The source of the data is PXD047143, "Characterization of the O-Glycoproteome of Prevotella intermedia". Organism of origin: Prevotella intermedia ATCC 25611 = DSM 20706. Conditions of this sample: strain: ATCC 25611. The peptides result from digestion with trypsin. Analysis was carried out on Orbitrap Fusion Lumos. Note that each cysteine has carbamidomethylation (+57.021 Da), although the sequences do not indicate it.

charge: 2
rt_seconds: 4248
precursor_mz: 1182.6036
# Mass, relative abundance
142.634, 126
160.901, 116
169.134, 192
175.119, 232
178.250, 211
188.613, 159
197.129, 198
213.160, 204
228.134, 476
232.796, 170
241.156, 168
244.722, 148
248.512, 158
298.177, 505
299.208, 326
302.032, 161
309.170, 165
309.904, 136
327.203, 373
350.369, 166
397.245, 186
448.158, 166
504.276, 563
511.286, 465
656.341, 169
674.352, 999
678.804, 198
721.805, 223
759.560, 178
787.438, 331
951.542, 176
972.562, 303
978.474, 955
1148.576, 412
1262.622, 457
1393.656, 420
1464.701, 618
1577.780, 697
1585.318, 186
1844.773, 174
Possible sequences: {"(+26)-TLGVNYILAMNGLPVFAEEMR": "fairly high, 85%"}
Order not fixed by the main ion series: T1-L2, G12-L13, P14-M20
Explained peaks:
mz,ion
674.35,b6+
978.47,y8+
1577.78,y14+
1464.70,y13+
298.18,b3+
511.29,b5+
1262.62,y11+
1393.66,y12+
1148.58,y10+
787.44,b7+
175.12,y1+
213.16,a2+
197.13,internal-PV
169.13,internal-PV-CO
397.25,b4+
656.34,b6-H2O+
241.16,b2+